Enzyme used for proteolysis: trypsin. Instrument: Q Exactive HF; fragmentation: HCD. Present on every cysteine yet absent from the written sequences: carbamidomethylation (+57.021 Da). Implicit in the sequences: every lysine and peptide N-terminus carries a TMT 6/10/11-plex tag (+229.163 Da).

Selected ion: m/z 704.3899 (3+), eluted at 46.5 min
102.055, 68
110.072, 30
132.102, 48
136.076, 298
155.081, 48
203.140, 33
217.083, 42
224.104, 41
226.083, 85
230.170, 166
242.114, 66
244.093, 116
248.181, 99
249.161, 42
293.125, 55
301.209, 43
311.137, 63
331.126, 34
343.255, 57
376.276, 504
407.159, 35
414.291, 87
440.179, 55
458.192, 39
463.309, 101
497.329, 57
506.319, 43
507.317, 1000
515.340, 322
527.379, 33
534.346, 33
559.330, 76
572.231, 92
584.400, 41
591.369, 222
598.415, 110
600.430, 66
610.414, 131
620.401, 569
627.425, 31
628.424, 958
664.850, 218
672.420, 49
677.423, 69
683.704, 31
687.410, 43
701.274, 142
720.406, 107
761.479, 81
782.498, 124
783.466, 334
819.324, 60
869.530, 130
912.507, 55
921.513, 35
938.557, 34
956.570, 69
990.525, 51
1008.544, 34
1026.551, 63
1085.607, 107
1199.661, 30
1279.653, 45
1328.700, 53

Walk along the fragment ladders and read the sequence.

The precursor ion (m/z 704.3899, charge 3+) has a neutral mass of 2110.148 Da.

y ions read from the C-terminal end; the starting point is water plus a proton (19.018):
y1 376.276: +357.258 = K(+229.16)
y2 507.317: +131.041 = M
y3 620.401: +113.084 = L/I
y4 783.466: +163.065 = Y
y5 912.507: +129.041 = E
y6 1026.551: +114.044 = N
From the final y ion to the whole peptide (MH+): 1084.60 = residues not identified by this step

b fragments, read from the N-terminus, starting with one proton (1.007):
b1 301.209: +300.202 = A with the terminal +229.16
b2 414.291: +113.082 = L/I
b3 515.340: +101.049 = T
b4 628.424: +113.084 = L/I
b6 782.498: +154.074 = maybe G + P; order not shown
b7 869.530: +87.032 = S
b8 956.570: +87.040 = S
b9 1085.607: +129.037 = E
b11 1328.700: +243.093 = maybe D + Q, or E + N, or G + W; order not shown

Partial sequence: ALTL[gap 154.074]SSENEYLMK. I and L are not distinguished.

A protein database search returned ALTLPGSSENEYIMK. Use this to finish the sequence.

- PG: calculated 154.074, observed 154.074
Peptide mass: 2110.139 Da (calculated).

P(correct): 0.99
Fragment ions: 507.317 (y2), 628.424 (b4), 620.401 (y3), 376.276 (y1), 783.466 (y4), 515.340 (b3), 136.076 (immonium Y), 230.170 (whole tag), 610.414 (b4-18), 869.530 (b7), 782.498 (b6), 244.093 (int. EN), 1085.607 (b9), 572.231 (int. PGSSEN), 414.291 (b2), 226.083 (int. EN-18), 956.570 (b8), 102.055 (immonium E), 242.114 (int. PGS), 600.430 (a4), 1026.551 (y6), 497.329 (b3-18), 912.507 (y5), 1328.700 (b11), 155.081 (int. PG), 301.209 (b1), 217.083 (int. SE), 224.104 (int. PGS-18), 458.192 (int. PGSSE), 407.159 (int. NEY), 331.126 (int. SEN), 1008.544 (y6-18), 938.557 (b8-18)